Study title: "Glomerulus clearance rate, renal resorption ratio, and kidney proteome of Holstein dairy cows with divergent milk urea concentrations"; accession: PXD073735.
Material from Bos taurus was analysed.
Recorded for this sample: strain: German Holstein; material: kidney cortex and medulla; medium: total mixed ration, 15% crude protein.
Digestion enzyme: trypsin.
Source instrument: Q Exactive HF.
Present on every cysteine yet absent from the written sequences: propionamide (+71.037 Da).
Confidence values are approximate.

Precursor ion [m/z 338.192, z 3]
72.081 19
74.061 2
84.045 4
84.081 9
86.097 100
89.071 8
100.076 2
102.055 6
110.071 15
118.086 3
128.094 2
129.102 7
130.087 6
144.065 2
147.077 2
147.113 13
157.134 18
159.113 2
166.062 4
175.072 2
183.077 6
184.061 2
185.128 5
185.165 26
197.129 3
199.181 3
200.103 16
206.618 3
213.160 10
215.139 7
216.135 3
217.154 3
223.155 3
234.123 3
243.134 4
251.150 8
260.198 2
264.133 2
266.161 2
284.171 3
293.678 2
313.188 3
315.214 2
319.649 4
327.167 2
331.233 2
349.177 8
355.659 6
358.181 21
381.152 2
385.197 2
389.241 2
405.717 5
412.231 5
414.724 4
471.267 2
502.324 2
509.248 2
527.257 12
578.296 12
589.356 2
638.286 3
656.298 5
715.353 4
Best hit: ALLHSACVK [98%]
Modifications: only the fixed ones; Matched intensity: 58%; From protein: Zeta-crystallin (CRYZ, O97764); Residues: 139-147; Precursor neutral mass: 1011.554 Da; Residues the ladder does not order: S5-V8
Fragment matches:
| m/z | ion |
|---|---|
| 86.097 | imm(L/I) |
| 358.181 | y_6++ |
| 72.081 | imm(V) |
| 157.134 | a_2 |
| 110.071 | imm(H) |
| 147.113 | y_1 |
| 578.296 | y_5 |
| 84.081 | imm(K-NH3) |
| 251.150 | internal LH |
| 349.177 | y_6-H2O++ |
| 129.102 | y_1-H2O |
| 130.087 | y_1-NH3 |
| 405.717 | y_7-H2O++ |
| 185.128 | b_2 |
| 414.724 | y_7++ |
| 715.353 | y_6 |
| 223.155 | internal LH-CO |
| 471.267 | y_8++ |
| 74.061 | y_1++ |